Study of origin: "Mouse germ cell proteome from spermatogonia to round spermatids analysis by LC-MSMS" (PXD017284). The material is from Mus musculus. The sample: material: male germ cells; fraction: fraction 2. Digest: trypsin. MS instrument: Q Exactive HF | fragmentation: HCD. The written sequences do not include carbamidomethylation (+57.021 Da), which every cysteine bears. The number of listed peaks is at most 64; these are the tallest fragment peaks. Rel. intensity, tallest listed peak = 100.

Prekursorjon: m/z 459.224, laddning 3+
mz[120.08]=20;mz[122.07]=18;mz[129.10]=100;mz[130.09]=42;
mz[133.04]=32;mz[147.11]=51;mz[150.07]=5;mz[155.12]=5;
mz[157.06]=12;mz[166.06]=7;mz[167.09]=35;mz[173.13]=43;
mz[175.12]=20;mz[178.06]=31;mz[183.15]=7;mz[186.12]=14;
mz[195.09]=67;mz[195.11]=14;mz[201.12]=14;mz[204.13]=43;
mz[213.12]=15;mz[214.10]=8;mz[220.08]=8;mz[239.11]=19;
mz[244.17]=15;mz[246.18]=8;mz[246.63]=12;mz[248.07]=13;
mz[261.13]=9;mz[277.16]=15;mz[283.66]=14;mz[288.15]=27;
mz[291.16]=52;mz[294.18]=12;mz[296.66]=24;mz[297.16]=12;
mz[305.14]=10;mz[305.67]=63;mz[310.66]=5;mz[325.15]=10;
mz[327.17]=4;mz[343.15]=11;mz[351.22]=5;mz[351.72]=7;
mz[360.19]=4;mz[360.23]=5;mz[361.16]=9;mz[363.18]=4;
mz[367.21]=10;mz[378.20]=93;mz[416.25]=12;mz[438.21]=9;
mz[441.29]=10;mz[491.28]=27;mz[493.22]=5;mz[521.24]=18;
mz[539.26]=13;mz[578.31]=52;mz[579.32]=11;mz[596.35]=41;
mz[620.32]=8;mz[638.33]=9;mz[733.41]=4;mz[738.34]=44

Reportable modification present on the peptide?
No, there is none to report.

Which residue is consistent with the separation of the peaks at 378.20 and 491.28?
gap=113.08; residue=leucine or isoleucine (L/I); residue mass=113.08

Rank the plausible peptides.
GHKDTVCSLSSGK
Match probability: 99%

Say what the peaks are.
147.11 is y1, 204.13 is y2, 291.16 is y3, 378.20 is y4, 491.28 is y5, 578.31 is y6, 738.34 is y7, 195.09 is b2, 438.21 is b4, 539.26 is b5, 638.33 is b6, 129.10 is y1-H2O, 130.09 is y1-NH3, 186.12 is y2-H2O, 360.19 is y4-H2O, 521.24 is b5-H2O, 261.13 is b5-H2O++, 620.32 is b6-H2O, 310.66 is b6-H2O++, 167.09 is a2, 173.13 is TV-CO internal, 201.12 is TV internal, 220.08 is CS-CO internal, 248.07 is CS internal, 361.16 is TVC internal, 133.04 is imm C(cam)

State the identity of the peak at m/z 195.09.
The ion observed at m/z 195.09 is b2. It represents the first 2 residues (GH), charge 1+.

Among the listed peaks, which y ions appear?
y1, y2, y3, y4, y5, y6 and y7.

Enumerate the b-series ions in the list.
b2, b4, b5 and b6.